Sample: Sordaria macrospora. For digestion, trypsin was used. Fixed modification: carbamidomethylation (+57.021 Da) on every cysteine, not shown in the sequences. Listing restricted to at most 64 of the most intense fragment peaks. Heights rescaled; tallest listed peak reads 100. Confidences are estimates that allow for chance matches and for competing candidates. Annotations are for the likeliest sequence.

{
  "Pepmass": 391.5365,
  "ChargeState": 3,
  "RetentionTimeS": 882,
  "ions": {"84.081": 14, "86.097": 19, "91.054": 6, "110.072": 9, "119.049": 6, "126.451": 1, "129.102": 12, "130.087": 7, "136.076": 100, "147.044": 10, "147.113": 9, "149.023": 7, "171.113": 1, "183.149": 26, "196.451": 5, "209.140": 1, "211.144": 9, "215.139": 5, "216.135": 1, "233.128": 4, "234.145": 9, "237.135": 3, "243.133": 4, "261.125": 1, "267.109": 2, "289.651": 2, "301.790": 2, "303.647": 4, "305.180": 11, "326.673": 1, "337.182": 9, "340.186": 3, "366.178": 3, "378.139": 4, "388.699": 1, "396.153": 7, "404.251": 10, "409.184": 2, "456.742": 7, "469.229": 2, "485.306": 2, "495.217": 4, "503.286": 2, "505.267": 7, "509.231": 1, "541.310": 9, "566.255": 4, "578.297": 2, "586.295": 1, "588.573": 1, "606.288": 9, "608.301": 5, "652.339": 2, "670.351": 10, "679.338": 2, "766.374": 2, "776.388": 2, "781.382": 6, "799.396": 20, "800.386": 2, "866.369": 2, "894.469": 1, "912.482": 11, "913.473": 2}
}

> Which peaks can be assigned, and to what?
147.113 y1
234.145 y2
305.180 y3
404.251 y4
541.310 y5
670.351 y6
799.396 y7
912.482 y8
456.742 y8^2
505.267 y9^2
337.182 y9^3
261.125 b2
129.102 y1-H2O
130.087 y1-NH3
216.135 y2-H2O
652.339 y6-H2O
326.673 y6-H2O^2
781.382 y7-H2O
894.469 y8-H2O
233.128 a2
171.113 int(VA)
183.149 int(PL-CO)
209.140 int(HV-CO)
211.144 int(PL)
215.139 int(LE-CO)
237.135 int(HV)
243.133 int(LE)
267.109 int(EH)
340.186 int(PLE)
366.178 int(EHV)
378.139 int(EEH-H2O)
396.153 int(EEH)
469.229 int(PLEE)
495.217 int(EEHV)
606.288 int(PLEEH)
84.081 K-NH3 immonium
86.097 L/I immonium
110.072 H immonium
136.076 Y immonium

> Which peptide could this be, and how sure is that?
YPLEEHVASK (confident, 99%)